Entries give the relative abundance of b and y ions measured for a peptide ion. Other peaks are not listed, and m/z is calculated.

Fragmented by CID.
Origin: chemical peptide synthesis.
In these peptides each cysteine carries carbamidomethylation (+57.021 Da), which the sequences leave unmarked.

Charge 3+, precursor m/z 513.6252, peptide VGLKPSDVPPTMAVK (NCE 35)
372.210, Intensität 100 [y7++]
796.456, Intensität 51 [b8]
743.412, Intensität 36 [y7]
646.359, Intensität 24 [y6]
697.388, Intensität 22 [b7]
398.732, Intensität 17 [b8++]
447.258, Intensität 16 [b9++]
647.347, Intensität 9 [b13++]
495.329, Intensität 8 [b5]
720.400, Intensität 4 [y14++]
248.168, Intensität 3 [b5++]
421.744, Intensität 2 [y8++]
349.198, Intensität 2 [b7++]
448.259, Intensität 2 [y4]
571.300, Intensität 1 [y11++]
691.889, Intensität 1 [y13++]
479.257, Intensität 1 [y9++]
635.347, Intensität 1 [y12++]
582.361, Intensität 1 [b6]
270.181, Intensität 1 [b3]
549.307, Intensität 1 [y5]
546.308, Intensität 1 [b11++]
157.097, Intensität 1 [b2]
323.683, Intensität 1 [y6++]
317.218, Intensität 1 [y3]
246.181, Intensität 1 [y2]
275.157, Intensität 1 [y5++]
842.480, Intensität 1 [y8]
147.113, Intensität 1 [y1]
893.509, Intensität 1 [b9]
1091.609, Intensität 1 [b11]
522.773, Intensität 1 [y10++]
159.113, Intensität 1 [y3++]
957.507, Intensität 1 [y9]

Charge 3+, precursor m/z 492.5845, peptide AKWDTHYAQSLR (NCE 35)
638.807, Intensität 100 [y10++]
737.394, Intensität 16 [y6]
574.331, Intensität 10 [y5]
501.246, Intensität 9 [b4]
437.730, Intensität 7 [y7++]
545.767, Intensität 6 [y9++]
503.294, Intensität 5 [y4]
200.139, Intensität 5 [b2]
451.711, Intensität 5 [b7++]
370.180, Intensität 4 [b6++]
739.352, Intensität 4 [b6]
375.235, Intensität 2 [y3]
369.201, Intensität 2 [y6++]
386.219, Intensität 2 [b3]
551.259, Intensität 1 [b9++]
487.230, Intensität 1 [b8++]
651.317, Intensität 1 [b11++]
488.254, Intensität 1 [y8++]
175.119, Intensität 1 [y1]
902.416, Intensität 1 [b7]
874.453, Intensität 1 [y7]
288.203, Intensität 1 [y2]
975.501, Intensität 1 [y8]
602.293, Intensität 1 [b5]
594.775, Intensität 1 [b10++]
252.150, Intensität 1 [y4++]
1101.511, Intensität 1 [b9]
973.453, Intensität 1 [b8]
1090.528, Intensität 1 [y9]
251.126, Intensität 1 [b4++]
287.669, Intensität 1 [y5++]
188.121, Intensität 1 [y3++]

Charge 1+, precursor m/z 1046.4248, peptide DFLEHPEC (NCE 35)
642.288, Intensität 100 [b5]
868.384, Intensität 31 [b7]
931.398, Intensität 29 [y7]
405.144, Intensität 11 [y3]
542.203, Intensität 11 [y4]
784.329, Intensität 7 [y6]
739.341, Intensität 5 [b6]
671.245, Intensität 5 [y5]
505.229, Intensität 3 [b4]
376.187, Intensität 1 [b3]
308.091, Intensität 1 [y2]

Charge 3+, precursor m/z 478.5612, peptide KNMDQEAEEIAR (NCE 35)
617.271, Intensität 100 [b5]
617.325, Intensität 100 [y5]
409.179, Intensität 71 [b7++]
409.206, Intensität 71 [y7++]
488.283, Intensität 68 [y4]
359.240, Intensität 51 [y3]
746.314, Intensität 35 [b6]
373.661, Intensität 34 [b6++]
374.186, Intensität 34 [b3]
246.156, Intensität 33 [y2]
538.222, Intensität 30 [b9++]
594.764, Intensität 29 [b10++]
344.685, Intensität 26 [y6++]
489.213, Intensität 25 [b4]
688.362, Intensität 24 [y6]
817.351, Intensität 18 [b7]
817.405, Intensität 18 [y7]
309.139, Intensität 11 [b5++]
309.166, Intensität 11 [y5++]
630.282, Intensität 11 [b11++]
175.119, Intensität 9 [y1]
946.393, Intensität 6 [b8]
530.749, Intensität 5 [y9++]
244.645, Intensität 5 [y4++]
1075.436, Intensität 4 [b9]
653.291, Intensität 3 [y11++]
1060.491, Intensität 2 [y9]
245.110, Intensität 2 [b4++]
243.145, Intensität 1 [b2]
180.124, Intensität 1 [y3++]
473.235, Intensität 1 [y8++]
945.464, Intensität 1 [y8]

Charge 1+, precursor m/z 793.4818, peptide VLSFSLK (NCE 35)
581.329, Intensität 100 [y5]
647.376, Intensität 58 [b6]
534.292, Intensität 41 [b5]
494.297, Intensität 35 [y4]
347.229, Intensität 35 [y3]
694.413, Intensität 17 [y6]
260.197, Intensität 17 [y2]
300.192, Intensität 9 [b3]
447.260, Intensität 7 [b4]